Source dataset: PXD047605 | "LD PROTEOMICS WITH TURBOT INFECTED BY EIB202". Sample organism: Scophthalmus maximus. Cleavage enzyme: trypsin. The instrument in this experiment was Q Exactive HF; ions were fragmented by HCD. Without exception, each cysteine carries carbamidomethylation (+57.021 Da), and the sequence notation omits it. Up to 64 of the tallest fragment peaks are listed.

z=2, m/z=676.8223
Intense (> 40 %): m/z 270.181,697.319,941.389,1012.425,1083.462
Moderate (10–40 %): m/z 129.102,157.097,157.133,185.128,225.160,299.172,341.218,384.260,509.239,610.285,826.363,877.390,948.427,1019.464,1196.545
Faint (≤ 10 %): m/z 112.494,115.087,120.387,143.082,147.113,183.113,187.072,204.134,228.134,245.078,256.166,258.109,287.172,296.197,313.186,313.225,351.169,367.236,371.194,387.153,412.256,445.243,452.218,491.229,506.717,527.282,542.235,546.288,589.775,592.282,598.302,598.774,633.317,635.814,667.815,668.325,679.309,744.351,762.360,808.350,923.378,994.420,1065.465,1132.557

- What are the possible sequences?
  GVLAADESTGTM[Oxidation]GK - very strong

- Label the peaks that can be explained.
  115.09 is AA-CO internal, 129.10 is a2+, 143.08 is AA internal, 147.11 is y1+, 157.10 is b2+, 157.13 is LA-CO internal, 185.13 is LA internal, 187.07 is AD internal, 204.13 is y2+, 245.08 is DE internal, 256.17 is LAA internal, 258.11 is AAD internal, 270.18 is b3+, 287.17 is y3-CH4SO+, 313.23 is a4+, 341.22 is b4+, 351.17 is y3+, 371.19 is LAAD internal, 384.26 is a5+, 387.15 is AADE internal, 412.26 is b5+, 445.24 is y5-CH4SO+, 452.22 is y4+, 491.23 is y5-H2O+, 506.72 is y10++, 509.24 is y5+, 527.28 is b6+, 542.24 is y11++, 546.29 is y6-CH4SO+, 589.78 is y12-H2O++, 592.28 is y6-H2O+, 598.77 is y12++, 610.29 is y6+, 633.32 is y7-CH4SO+, 667.82 is precursor-H2O++, 679.31 is y7-H2O+, 697.32 is y7+, 762.36 is y8-CH4SO+, 808.35 is y8-H2O+, 826.36 is y8+, 877.39 is y9-CH4SO+, 923.38 is y9-H2O+, 941.39 is y9+, 948.43 is y10-CH4SO+, 994.42 is y10-H2O+, 1012.43 is y10+, 1019.46 is y11-CH4SO+, 1083.46 is y11+, 1196.55 is y12+

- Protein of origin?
  Fructose-bisphosphate aldolase (F2P81_007623, A0A6A4T4X9), residues 53 to 66; it is shared, with other genes numbering 2.

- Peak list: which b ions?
  b2, b3, b4, b5 and b6.

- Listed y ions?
  y1, y2, y3, y4, y5, y6, y7, y8, y9, y10, y11 and y12.

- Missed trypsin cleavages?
  Missed cleavages: none.